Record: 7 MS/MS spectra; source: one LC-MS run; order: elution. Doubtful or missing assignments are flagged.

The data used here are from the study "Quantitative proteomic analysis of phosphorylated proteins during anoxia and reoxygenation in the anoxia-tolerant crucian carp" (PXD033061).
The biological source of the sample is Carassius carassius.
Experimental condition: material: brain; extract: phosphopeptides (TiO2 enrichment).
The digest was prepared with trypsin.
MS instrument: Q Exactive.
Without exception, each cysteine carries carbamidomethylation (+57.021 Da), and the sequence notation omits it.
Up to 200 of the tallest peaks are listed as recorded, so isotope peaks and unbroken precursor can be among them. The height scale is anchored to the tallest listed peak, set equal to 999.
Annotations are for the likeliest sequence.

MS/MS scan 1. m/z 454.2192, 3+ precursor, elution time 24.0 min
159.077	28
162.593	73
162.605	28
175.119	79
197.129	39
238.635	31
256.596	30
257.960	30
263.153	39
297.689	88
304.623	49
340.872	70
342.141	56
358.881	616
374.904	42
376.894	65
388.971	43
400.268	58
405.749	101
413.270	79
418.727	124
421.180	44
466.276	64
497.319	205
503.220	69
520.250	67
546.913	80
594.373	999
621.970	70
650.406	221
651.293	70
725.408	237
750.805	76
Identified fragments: 159.08 = b2 | 197.13 = int(PV) | 297.69 = y5^2 | 342.14 = b4-98 | 400.27 = y3 | 497.32 = y4 | 594.37 = y5 | 725.41 = y6
Sequence: GTS[Phospho]NPVMPPPRK - probable, 95%; GT[Phospho]SNPVMPPPRK - unlikely, 5%
Calculated mass: 1359.6370 Da; Share of listed intensity explained: 43%

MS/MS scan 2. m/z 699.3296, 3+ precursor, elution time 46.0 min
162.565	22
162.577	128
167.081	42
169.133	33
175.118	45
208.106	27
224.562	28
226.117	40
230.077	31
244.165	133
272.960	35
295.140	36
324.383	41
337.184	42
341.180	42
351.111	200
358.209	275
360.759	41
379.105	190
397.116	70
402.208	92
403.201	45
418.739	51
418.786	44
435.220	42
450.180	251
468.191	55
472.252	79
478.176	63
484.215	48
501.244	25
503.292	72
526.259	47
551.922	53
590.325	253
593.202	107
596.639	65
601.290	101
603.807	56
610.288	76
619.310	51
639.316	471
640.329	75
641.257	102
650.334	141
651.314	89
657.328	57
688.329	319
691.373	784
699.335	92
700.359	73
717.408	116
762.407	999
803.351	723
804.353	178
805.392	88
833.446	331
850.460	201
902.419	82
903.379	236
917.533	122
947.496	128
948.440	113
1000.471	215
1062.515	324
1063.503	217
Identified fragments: 175.12 = y1 | 230.08 = int(DN) | 337.18 = y6-18^2 | 402.21 = b4 | 503.29 = y4 | 526.26 = b11-98^2 | 590.33 = y5 | 639.32 = b7-18 | 657.33 = b7 | 691.37 = y6 | 762.41 = y7 | 833.45 = y8 | 903.38 = b9-18 | 947.50 = y9 | 1062.52 = y10
Sequence: TGSRPGTPS[Phospho]IDNAATSNTLR - possible, 60%; TGSRPGT[Phospho]PSIDNAATSNTLR - unlikely, 35%
Protein match: Transcription initiation factor IIF subunit alpha (LOC113045179, A0A6P6JN83)

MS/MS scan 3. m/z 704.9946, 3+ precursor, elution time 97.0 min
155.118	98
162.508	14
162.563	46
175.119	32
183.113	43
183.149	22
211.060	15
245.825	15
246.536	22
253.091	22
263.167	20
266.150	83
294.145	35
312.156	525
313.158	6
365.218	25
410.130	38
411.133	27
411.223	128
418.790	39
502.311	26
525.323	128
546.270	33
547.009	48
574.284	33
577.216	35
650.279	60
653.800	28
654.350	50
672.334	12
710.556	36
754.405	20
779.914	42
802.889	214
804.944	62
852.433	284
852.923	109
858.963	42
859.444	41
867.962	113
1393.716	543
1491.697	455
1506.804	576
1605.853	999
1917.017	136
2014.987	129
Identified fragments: 175.12 = y1 | 183.11 = b2-98 | 253.09 = a2 | 263.17 = y4^2 | 312.16 = b3-98 | 313.16 = b3-98 iso1 | 410.13 = b3 | 411.22 = b4-98 | 525.32 = y4 | 672.33 = p-98^3 | 802.89 = y14^2 | 852.43 = y15^2 | 867.96 = y16-98^2 | 1393.72 = y13-98 | 1491.70 = y13 | 1506.80 = y14-98 | 1605.85 = y15-98
Sequence: S[Phospho]LEVLSVTEQGS[Phospho]PTPPRR - possible, 45%; S[Phospho]LEVLSVTEQGSPT[Phospho]PPRR - unlikely, 35%

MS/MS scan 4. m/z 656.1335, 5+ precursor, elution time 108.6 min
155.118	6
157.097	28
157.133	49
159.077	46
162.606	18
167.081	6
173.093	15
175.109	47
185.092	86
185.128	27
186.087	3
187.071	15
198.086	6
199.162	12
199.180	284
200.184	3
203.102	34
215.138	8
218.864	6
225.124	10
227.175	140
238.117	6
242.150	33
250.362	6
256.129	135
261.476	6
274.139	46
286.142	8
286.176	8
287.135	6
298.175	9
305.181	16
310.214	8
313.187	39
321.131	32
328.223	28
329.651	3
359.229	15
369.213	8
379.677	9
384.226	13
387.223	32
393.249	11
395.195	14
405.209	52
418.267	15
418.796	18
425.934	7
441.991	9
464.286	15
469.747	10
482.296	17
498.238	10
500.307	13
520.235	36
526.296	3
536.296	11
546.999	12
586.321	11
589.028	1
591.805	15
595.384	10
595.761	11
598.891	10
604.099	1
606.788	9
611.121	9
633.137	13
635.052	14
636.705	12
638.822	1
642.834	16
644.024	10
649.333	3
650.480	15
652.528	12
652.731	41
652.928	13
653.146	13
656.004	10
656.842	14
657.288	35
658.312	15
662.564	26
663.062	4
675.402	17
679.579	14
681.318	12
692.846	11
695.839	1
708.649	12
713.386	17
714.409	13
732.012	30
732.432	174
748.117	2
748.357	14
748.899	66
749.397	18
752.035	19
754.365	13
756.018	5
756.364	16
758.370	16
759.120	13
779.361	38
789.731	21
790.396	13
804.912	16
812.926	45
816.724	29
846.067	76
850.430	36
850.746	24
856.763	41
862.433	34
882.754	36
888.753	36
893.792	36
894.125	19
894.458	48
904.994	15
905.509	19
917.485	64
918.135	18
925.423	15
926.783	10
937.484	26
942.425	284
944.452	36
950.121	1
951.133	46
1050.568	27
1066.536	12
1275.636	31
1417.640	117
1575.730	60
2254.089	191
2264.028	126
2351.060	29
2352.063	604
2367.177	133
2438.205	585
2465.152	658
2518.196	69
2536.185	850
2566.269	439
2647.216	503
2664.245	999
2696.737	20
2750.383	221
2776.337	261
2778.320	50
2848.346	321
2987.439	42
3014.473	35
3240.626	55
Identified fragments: 157.10 = int(PS-28) | 157.13 = int(AI-28) | 159.08 = int(SA) | 167.08 = int(PS-18) | 173.09 = int(TA) | 175.11 = int(TT-28) | 185.09 = int(PS) | 185.13 = int(AI) | 199.18 = a2 | 200.18 = a2 iso1 | 203.10 = int(TT) | 215.14 = int(LT) | 227.18 = b2 | 242.15 = int(IQ) | 256.13 = int(TTA-18) | 274.14 = int(TTA) | 286.18 = int(TAI) | 287.14 = y2-17 | 310.21 = b3-18 | 313.19 = int(AIQ) | 328.22 = b3 | 379.68 = y6^2 | 384.23 = int(AIQA) | 387.22 = int(LTTA) | 405.21 = y3 | 482.30 = b5-18 | 500.31 = b5 | 520.24 = y4 | 595.38 = b6-18 | 652.53 = p-18^5 | 652.73 = p-17^5 | 652.93 = p-17^5 iso1 | 748.36 = y14-98^2 | 846.07 = y23^3 | 888.75 = y24^3 | 942.43 = y8 | 950.12 = y26^3 | 2254.09 = y21-98 | 2352.06 = y21 | 2367.18 = y22-98 | 2438.21 = y23-98 | 2465.15 = y22 | 2518.20 = y23-18 | 2536.19 = y23 | 2566.27 = y24-98 | 2647.22 = y24-17 | 2664.25 = y24 | 2750.38 = y26-98 | 2848.35 = y26
Sequence: LLTTAIQALSAARPEFIASRGS[Phospho]PSTHDTER - likely, 65%; LLTTAIQALSAARPEFIAS[Phospho]RGSPSTHDTER - unlikely, 15%; LLTTAIQALS[Phospho]AARPEFIASRGSPSTHDTER - unlikely, 5%
Protein match: Inositol polyphosphate-4-phosphatase type I A (inpp4aa, A0A6P6Q3A9)

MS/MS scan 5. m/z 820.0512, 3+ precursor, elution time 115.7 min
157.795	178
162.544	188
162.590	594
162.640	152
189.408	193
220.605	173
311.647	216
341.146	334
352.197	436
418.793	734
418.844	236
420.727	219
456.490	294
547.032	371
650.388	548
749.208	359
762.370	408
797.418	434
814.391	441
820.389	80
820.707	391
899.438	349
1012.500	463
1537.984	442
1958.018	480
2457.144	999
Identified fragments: 352.20 = b3 | 762.37 = y7 | 814.39 = p-17^3 | 899.44 = y8 | 1012.50 = y9
Sequence: TLHWDS[Phospho]DPSTLLLHSDSQLGR - unlikely, 20%; TLHWDSDPST[Phospho]LLLHSDSQLGR - unlikely, 20%; TLHWDSDPS[Phospho]TLLLHSDSQLGR - unlikely, 20%

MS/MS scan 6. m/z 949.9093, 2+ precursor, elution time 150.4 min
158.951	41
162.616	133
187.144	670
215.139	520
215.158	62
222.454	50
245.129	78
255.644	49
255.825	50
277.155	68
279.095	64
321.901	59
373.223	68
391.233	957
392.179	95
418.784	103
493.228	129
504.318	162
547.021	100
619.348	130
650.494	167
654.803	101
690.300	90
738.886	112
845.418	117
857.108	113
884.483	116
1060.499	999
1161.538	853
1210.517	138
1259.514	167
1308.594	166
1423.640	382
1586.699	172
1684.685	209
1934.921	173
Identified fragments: 187.14 = a2 | 215.14 = b2 | 245.13 = int(PF) | 277.16 = y2-17 | 279.10 = int(YD) | 373.22 = y3-18 | 391.23 = y3 | 392.18 = int(LYD) | 493.23 = b4 | 504.32 = y4 | 619.35 = y5 | 654.80 = y12-98^2 | 1060.50 = y10-98 | 1161.54 = y11-98 | 1259.51 = y11 | 1423.64 = y13-98 | 1586.70 = y14-98 | 1684.69 = y14
Sequence: TLYDFTGS[Phospho]DAEDLPFK - confident, 98%
Calculated mass: 1897.8023 Da; Share of listed intensity explained: 76%

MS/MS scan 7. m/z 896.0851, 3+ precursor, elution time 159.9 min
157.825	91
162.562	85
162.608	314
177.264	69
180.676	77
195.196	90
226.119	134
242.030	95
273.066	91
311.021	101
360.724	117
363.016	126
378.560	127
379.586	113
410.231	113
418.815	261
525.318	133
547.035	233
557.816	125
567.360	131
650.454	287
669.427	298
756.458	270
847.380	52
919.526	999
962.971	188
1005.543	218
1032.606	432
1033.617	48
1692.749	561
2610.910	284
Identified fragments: 669.43 = y6 | 756.46 = y7 | 919.53 = y8 | 1032.61 = y9 | 1033.62 = y9 iso1
Sequence: LENEGS[Phospho]DEELETDILYSPQIALK - unlikely, 35%; LENEGSDEELET[Phospho]DILYSPQIALK - unlikely, 25%